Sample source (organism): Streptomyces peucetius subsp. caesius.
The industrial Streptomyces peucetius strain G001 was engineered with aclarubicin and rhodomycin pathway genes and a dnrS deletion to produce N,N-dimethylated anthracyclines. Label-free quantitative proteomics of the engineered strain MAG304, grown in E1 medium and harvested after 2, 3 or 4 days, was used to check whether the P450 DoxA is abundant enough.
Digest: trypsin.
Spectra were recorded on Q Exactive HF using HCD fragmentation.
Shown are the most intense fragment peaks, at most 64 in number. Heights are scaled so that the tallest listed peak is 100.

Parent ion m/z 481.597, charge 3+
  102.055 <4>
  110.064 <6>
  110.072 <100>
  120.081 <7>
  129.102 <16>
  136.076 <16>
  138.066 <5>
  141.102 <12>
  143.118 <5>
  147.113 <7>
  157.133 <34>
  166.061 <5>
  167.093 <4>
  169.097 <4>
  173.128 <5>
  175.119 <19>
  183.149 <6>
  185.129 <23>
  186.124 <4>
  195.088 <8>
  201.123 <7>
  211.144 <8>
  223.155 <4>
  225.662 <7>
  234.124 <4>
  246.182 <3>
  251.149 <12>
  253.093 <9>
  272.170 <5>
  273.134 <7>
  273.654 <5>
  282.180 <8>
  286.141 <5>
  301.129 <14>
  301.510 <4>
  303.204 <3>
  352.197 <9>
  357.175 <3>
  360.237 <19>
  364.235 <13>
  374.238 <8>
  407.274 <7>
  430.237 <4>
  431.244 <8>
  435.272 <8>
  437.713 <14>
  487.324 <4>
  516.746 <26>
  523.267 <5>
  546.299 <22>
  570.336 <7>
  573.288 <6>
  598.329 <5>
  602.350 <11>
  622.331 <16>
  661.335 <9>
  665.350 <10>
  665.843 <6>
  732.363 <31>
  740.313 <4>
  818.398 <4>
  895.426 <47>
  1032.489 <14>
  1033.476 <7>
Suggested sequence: IALLHYADGEK[Carbamidomethyl]R 0.90
Chemical formula: C64H103N19O19
Explained intensity: 60%
Cleavages seen: 9 of 11
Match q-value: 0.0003
Protein: Large ribosomal subunit protein uL2 (rplB, A0ABY6IB14)
Location: 92-103
Order taken from the database: A7-D8, G9-E10
Peak identities: 175.119 y(1); 360.237 y(2); 546.299 y(4); 273.654 y(4) 2+; 732.363 y(6); 895.426 y(7); 1032.489 y(8); 516.746 y(8) 2+; 573.288 y(9) 2+; 665.350 y(11) 2+; 185.129 b(2); 157.133 a(2); 223.155 int LH-CO; 251.149 int LH; 273.134 int HY-CO; 301.129 int HY; 364.235 int LLH; 435.272 int ALLH; 102.055 E immonium; 110.072 H immonium; 136.076 Y immonium